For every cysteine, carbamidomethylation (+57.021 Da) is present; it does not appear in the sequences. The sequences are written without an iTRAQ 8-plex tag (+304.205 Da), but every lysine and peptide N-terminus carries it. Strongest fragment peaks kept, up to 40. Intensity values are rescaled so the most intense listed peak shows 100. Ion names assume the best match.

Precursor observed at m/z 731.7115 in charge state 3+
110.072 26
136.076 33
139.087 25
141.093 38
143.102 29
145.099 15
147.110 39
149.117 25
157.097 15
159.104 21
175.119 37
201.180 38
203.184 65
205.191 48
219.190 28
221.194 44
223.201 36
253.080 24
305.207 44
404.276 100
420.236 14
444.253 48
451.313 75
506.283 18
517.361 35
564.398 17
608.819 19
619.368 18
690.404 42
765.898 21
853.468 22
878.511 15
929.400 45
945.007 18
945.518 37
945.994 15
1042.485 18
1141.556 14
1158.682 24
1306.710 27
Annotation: [(136.076, "Imm-Y"), (451.313, "y1"), (506.283, "b2"), (564.398, "y2"), (619.368, "b3"), (690.404, "b4"), (853.468, "b5")]
Call: NSIAYMDEETGNLK
Match probability: 0.90
Theoretical neutral mass: 2192.1245 Da
Mass error: -5.4 ppm
Matched intensity: 18%
Bonds covered: 6 of 13
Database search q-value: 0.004
Source protein: Alpha2 chain of type I collagen (COL1A2, A0A1S7J1Y9)
Protein's organism: Sus scrofa

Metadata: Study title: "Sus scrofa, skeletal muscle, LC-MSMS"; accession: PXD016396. Sample species: Sus scrofa domesticus. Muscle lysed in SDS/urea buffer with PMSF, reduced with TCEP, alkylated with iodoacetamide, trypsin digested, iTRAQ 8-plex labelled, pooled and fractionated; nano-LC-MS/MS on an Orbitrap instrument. Recorded for this sample: run type: fraction series; strain: Duroc x Landrace x Large White crossbred; material: longissimus dorsi skeletal muscle; multiplexed diets: control (1.31% lysine), lysine deficiency (0.83% lysine), lysine rescue, pooled reference; fraction: 8. The proteins were cleaved with trypsin. How were the spectra acquired? On Orbitrap Fusion, using HCD.